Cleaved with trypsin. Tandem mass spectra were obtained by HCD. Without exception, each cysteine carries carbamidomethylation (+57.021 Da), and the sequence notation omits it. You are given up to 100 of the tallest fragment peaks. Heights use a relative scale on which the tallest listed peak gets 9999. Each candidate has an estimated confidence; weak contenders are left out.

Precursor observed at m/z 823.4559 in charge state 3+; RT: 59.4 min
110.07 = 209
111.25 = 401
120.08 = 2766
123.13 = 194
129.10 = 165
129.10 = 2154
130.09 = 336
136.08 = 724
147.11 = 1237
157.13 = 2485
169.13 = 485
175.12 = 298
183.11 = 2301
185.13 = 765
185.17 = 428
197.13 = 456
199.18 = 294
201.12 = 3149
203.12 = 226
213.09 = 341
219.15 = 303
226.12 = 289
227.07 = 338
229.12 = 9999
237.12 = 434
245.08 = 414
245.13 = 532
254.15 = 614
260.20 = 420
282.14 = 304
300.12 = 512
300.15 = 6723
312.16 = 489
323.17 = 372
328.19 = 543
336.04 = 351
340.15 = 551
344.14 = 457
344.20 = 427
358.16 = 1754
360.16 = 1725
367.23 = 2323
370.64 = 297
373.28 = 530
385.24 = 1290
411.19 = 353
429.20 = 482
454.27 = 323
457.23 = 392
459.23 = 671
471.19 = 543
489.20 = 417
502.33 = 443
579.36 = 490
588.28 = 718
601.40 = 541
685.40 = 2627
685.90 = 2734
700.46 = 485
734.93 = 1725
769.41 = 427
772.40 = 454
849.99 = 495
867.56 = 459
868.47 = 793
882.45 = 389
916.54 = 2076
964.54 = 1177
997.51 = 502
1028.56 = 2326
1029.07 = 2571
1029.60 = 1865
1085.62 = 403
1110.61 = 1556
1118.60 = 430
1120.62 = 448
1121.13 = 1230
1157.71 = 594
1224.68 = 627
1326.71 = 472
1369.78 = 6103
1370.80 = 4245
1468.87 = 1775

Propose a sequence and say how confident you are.
LDAIEDLMVVPDKISEVVELLK (confidence 99%)

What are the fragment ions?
{"129.10": "y1-H2O", "130.09": "y1-NH3", "147.11": "y1", "157.13": "int. AI-CO", "169.13": "int. VP-CO", "185.13": "int. AI", "197.13": "int. VP", "201.12": "a2", "213.09": "int. PD", "227.07": "int. ED-H2O", "229.12": "b2", "245.08": "int. ED", "245.13": "int. LM", "260.20": "y2", "282.14": "b3-H2O", "300.15": "b3", "312.16": "int. VPD", "328.19": "int. EVV", "340.15": "int. IED-H2O", "344.20": "int. LMV", "358.16": "int. IED", "360.16": "int. DLM", "373.28": "y3", "429.20": "int. DAIE", "457.23": "int. EVVE", "459.23": "int. DLMV", "502.33": "y4", "579.36": "y10++", "601.40": "y5", "685.40": "y12++", "700.46": "y6", "734.93": "y13++", "849.99": "y15++", "916.54": "y8", "1028.56": "y18++", "1029.60": "y9", "1120.62": "y20++", "1157.71": "y10", "1369.78": "y12", "1468.87": "y13"}

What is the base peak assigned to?
m/z 229.12 corresponds to b2, i.e. the first 2 residues (LD), charge 1+.

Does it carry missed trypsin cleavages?
1, located after K13.

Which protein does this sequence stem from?
DNA mismatch repair protein Msh6 (MSH6, P52701), residues 792 to 813.

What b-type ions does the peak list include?
b2 and b3.